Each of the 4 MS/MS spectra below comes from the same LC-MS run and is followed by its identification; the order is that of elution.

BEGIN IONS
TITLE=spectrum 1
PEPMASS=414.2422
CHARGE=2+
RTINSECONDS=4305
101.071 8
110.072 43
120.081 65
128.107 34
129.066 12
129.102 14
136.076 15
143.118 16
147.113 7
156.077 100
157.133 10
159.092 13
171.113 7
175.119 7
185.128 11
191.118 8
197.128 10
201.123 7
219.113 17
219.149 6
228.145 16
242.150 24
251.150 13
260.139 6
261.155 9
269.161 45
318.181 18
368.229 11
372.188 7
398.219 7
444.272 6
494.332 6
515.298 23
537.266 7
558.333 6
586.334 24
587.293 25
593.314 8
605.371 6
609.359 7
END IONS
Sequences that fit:
* AGLAFVLH, probability 99%
Peaks accounted for: 156.077 -> y1 | 120.081 -> F immonium | 269.161 -> y2 | 110.072 -> H immonium | 586.334 -> y5 | 242.150 -> b3 | 515.298 -> y4 | 318.181 -> internal AFV | 219.113 -> internal AF | 143.118 -> internal GL-CO | 251.150 -> y2-H2O | 129.066 -> b2 | 368.229 -> y3 | 185.128 -> internal LA | 157.133 -> internal LA-CO | 101.071 -> a2 | 191.118 -> internal AF-CO | 171.113 -> internal GL

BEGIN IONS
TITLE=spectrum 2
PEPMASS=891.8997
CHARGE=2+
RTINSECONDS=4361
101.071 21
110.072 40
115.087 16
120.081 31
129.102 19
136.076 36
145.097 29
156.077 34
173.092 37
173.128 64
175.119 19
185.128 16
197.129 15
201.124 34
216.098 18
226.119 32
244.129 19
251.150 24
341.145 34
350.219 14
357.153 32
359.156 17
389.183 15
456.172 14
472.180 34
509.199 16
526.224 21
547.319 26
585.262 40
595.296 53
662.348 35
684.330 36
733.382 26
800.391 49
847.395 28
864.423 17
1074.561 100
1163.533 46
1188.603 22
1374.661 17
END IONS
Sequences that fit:
* TAADNFSTQYVLDGSGH, probability 99%
Peaks accounted for: 1163.533 -> y11 | 585.262 -> y6 | 110.072 -> H immonium | 173.092 -> b2 | 136.076 -> Y immonium | 684.330 -> y7 | 341.145 -> b4-H2O | 472.180 -> y5 | 156.077 -> y1 | 357.153 -> y4 | 226.119 -> b3-H2O | 120.081 -> F immonium | 145.097 -> a2 | 847.395 -> y8 | 101.071 -> Q immonium | 244.129 -> b3 | 359.156 -> b4 | 456.172 -> b5-NH3

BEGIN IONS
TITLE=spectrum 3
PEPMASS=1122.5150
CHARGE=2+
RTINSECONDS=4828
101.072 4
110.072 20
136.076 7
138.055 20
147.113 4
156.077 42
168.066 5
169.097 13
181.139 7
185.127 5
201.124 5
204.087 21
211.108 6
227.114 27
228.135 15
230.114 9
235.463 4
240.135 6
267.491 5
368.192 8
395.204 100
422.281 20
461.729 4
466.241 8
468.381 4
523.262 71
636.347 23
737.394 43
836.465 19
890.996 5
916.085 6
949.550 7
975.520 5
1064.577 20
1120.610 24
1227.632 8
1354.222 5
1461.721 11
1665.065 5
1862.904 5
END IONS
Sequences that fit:
* VQDDGGSDQNYDIVTIGAPAAH at M+1, probability 90%
Peaks accounted for: 395.204 -> y4 | 523.262 -> y6 | 737.394 -> y8 | 156.077 -> y1 | 227.114 -> y2 | 636.347 -> y7 | 1064.577 -> y11 | 110.072 -> H immonium | 836.465 -> y9 | 228.135 -> b2 | 169.097 -> internal AP | 466.241 -> y5 | 1227.632 -> y12 | 136.076 -> Y immonium | 949.550 -> y10 | 211.108 -> b2-NH3 | 240.135 -> internal APA | 201.124 -> internal VT | 101.072 -> Q immonium

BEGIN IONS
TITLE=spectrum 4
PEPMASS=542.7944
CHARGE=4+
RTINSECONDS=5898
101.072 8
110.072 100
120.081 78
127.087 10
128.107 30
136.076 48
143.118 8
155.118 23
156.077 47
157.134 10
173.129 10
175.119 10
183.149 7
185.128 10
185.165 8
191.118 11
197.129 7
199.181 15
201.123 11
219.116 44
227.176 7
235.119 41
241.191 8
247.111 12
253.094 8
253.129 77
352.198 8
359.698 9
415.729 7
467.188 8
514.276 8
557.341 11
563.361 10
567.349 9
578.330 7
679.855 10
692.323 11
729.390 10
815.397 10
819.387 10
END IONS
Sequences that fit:
* M(ox)VIIDHGLQTLTHEVIVPH, probability 90%
Peaks accounted for: 110.072 -> H immonium | 253.129 -> y2 | 156.077 -> y1 | 219.116 -> a2 | 235.119 -> y2-H2O | 247.111 -> b2 | 101.072 -> Q immonium | 352.198 -> y3 | 415.729 -> y7^2+

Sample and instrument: Organism(s): Homo sapiens. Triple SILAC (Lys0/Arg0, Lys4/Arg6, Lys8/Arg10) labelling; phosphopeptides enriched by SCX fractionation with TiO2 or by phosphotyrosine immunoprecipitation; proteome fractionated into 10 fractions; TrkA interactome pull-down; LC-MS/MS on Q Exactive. Experimental condition: strain: SH-SY5Y; material: cells; genotype: tetracycline-inducible TrkA expression, induced; treatment: NGF, unstimulated control (SILAC mix); method: Q Exactive, triple SILAC labelling; extract: whole proteome, fractionated; silac time points: 0, 24, 48 h; fraction: F3. Fragmentation mode: HCD.